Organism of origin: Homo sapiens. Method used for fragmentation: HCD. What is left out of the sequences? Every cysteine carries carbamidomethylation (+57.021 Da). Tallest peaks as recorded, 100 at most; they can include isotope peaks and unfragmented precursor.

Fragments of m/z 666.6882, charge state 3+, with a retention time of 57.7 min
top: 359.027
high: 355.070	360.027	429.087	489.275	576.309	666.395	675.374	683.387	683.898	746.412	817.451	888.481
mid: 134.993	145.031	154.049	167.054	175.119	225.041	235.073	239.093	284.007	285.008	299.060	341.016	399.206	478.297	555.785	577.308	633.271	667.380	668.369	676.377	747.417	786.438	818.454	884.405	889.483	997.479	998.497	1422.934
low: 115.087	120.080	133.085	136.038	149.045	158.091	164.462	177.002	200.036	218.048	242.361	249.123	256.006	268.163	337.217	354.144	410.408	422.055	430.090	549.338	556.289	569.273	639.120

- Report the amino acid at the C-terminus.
  R, arginine.

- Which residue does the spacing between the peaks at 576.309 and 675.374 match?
  A residue mass of 99.068, that of valine (V), matches the observed gap of 99.065.

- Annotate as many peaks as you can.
  158.091 = y(1)-NH3 | 175.119 = y(1) | 235.073 = b(2) | 268.163 = int PGL | 399.206 = int PGLM | 478.297 = int PPGLL | 489.275 = y(5) | 549.338 = int PPGLLA | 569.273 = b(6)-CH4SO | 576.309 = y(6) | 577.308 = y(6) iso1 | 633.271 = b(6) | 675.374 = y(7) | 676.377 = y(7) iso1 | 683.387 = y(15)(2+) | 746.412 = y(8) | 747.417 = y(8) iso1 | 817.451 = y(9) | 818.454 = y(9) iso1 | 884.405 = b(9) | 888.481 = y(10) | 889.483 = y(10) iso1 | 997.479 = b(10)

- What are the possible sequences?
  SM[+15.9949]PGLMPPGLLAAAVSGLGSR, probability 95%

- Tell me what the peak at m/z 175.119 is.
  Assignment for m/z 175.119: y(1), i.e. the last residue (R), charge 1+.

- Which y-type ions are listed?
  y1, y5, y6, y7, y8, y9, y10 and y15.

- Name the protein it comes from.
  Interferon regulatory factor 2-binding protein 1 (IRF2BP1, Q8IU81), residues 157 to 177.

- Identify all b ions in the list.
  b2, b6, b9 and b10.